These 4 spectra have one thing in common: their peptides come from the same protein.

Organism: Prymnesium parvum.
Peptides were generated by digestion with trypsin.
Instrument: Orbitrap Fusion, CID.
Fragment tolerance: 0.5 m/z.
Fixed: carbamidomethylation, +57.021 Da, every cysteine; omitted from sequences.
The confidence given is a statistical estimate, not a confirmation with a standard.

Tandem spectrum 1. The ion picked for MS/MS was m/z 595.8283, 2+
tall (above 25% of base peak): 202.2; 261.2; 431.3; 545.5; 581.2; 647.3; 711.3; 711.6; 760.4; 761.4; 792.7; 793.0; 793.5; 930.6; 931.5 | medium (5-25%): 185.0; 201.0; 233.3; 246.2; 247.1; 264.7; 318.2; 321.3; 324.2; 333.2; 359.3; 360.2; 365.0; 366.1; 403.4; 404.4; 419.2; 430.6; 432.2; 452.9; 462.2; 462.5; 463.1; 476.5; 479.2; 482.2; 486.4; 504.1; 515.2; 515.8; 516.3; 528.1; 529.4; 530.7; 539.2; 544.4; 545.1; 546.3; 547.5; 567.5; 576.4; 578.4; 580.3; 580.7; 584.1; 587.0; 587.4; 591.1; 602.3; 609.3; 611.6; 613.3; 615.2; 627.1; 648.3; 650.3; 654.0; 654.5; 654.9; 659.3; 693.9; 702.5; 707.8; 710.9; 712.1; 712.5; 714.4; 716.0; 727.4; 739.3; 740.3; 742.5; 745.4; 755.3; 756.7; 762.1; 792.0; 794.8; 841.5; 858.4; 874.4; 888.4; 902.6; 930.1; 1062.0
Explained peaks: y2 333.2, y3 462.2, y4 576.4, y5 647.3, y5^2 324.2, y6 760.4, y8 930.6, b2 261.2, b3 318.2, b4 431.3, b5 544.4, b8 858.4, a2 233.3, precursor-H2O^2 587.0, b4 13C 432.2, y5 13C 648.3, y6 13C 761.4, y8 13C 931.5
Leading candidate: LFGILANEWK [confident, 99%]

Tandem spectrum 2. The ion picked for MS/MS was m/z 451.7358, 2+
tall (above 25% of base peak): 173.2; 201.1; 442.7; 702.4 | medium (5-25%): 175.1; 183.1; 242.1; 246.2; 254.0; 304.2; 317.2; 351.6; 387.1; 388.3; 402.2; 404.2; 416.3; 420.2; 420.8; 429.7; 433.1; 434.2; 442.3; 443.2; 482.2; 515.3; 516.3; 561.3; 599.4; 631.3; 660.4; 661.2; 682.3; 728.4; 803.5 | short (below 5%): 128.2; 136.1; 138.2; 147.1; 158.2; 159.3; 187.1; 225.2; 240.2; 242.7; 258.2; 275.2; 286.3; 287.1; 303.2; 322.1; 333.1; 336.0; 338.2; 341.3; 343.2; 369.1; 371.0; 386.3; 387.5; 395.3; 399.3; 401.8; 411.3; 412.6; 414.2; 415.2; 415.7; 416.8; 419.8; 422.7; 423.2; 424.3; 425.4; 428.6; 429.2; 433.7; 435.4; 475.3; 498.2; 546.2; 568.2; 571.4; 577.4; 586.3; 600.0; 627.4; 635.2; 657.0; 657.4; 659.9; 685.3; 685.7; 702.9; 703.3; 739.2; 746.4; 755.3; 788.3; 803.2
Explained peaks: y1 175.1, y2 246.2, y3 317.2, y4 388.3, y6 631.3, y7 702.4, y8 803.5, b2 201.1, b4 387.1, b5 515.3, b6 586.3, b7 657.4, b8 728.4, b2-H2O 183.1, a2 173.2, precursor-H2O^2 442.7
Leading candidate: VTADQAAAR [confident, 99%]

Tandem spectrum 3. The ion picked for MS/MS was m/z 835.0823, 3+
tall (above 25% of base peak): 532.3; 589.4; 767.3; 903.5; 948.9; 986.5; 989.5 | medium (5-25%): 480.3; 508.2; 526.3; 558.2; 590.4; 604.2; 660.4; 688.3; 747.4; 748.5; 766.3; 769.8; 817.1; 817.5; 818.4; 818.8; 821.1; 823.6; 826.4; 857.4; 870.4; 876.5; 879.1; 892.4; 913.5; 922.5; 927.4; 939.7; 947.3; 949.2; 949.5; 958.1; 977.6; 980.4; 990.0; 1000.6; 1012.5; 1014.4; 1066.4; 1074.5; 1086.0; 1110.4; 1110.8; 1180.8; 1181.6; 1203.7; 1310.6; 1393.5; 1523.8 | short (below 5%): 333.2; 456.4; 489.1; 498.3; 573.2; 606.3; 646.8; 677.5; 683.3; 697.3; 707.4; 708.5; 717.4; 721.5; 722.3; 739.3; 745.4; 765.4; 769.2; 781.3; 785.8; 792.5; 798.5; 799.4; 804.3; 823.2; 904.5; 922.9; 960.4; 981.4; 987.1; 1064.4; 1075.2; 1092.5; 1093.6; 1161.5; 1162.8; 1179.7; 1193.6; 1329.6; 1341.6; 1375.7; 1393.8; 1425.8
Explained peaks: y4 532.3, y5 589.4, y6 660.4, y7 747.4, y8 818.4, y10 1110.4, y13^2 717.4, y15^2 817.1, y18^2 989.5, y20^2 1074.5, b5 526.3, b11^2 604.2, b13 1393.8, b13^2 697.3, b16^2 879.1, b17^2 922.5, b18^2 958.1, b19^2 986.5, y10-H2O 1092.5, b17-H2O^2 913.5, b18-H2O^2 948.9, b19-H2O^2 977.6, b16-NH3^2 or b16-H2O^2 870.4, y5 13C 590.4, y7 13C 748.5
Leading candidate: ELLGISEEQAHSVYEASAGPIFR [confident, 99%]

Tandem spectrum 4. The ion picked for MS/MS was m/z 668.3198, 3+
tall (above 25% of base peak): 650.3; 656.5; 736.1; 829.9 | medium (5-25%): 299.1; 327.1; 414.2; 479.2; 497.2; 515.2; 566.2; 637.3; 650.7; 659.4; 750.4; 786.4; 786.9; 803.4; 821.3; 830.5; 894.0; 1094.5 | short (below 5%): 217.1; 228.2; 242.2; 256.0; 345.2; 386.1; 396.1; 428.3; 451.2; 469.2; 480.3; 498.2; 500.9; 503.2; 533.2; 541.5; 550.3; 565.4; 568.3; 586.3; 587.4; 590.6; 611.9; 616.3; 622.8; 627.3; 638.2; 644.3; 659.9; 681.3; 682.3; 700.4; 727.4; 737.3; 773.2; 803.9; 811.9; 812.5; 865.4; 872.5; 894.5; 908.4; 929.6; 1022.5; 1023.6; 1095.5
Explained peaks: y5 587.4, y10^2 565.4, y11^2 622.8, y13^2 736.1, y14^2 786.4, y15^2 829.9, y17^2 894.0, b11^2 566.2, b4-H2O 327.1, b5-H2O 414.2, b6-H2O 515.2
Leading candidate: ESGASTPEDEKGDLNINVK [confident, 99%]

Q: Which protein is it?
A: Uncharacterized protein (AB1Y20_003908, A0AB34J558).

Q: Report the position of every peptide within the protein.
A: LFGILANEWK (268-277), ELLGISEEQAHSVYEASAGPIFR (533-555), VTADQAAAR (707-715), ESGASTPEDEKGDLNINVK (717-735).

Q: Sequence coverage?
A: 6% coverage, from 61 of 1054 residues.